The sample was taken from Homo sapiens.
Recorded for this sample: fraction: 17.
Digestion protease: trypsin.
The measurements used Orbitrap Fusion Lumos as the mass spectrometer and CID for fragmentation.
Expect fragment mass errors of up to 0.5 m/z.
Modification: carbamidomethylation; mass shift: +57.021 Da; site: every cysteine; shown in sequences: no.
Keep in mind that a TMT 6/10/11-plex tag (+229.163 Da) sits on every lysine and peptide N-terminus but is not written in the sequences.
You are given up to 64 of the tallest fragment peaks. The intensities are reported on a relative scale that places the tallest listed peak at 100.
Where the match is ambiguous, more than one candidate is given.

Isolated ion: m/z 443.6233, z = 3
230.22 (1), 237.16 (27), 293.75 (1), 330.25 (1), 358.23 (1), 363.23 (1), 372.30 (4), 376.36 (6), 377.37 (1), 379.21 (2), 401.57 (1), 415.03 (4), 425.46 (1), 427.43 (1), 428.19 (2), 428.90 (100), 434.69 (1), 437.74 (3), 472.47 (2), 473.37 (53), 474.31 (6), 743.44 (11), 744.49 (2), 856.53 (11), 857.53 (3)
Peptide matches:
- ELGTLIPK (prob. 0.98)
Modifications: only the fixed ones
Molecular formula: C56[13C]8H111N11[15N]2O16
Mass error: -0.0 ppm
Matched intensity: 91%
Backbone bonds with an ion: 4 of 7
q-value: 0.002
Precursor neutral mass: 1327.848 Da
Annotated peaks: 237.16 -> y2^2 | 372.30 -> b5^2 | 376.36 -> y1 | 377.37 -> y1 iso1 | 428.90 -> b6^2 | 437.74 -> p-18^3 | 472.47 -> b2 | 473.37 -> y2 | 474.31 -> y2 iso1 | 743.44 -> b5 | 744.49 -> b5 iso1 | 856.53 -> b6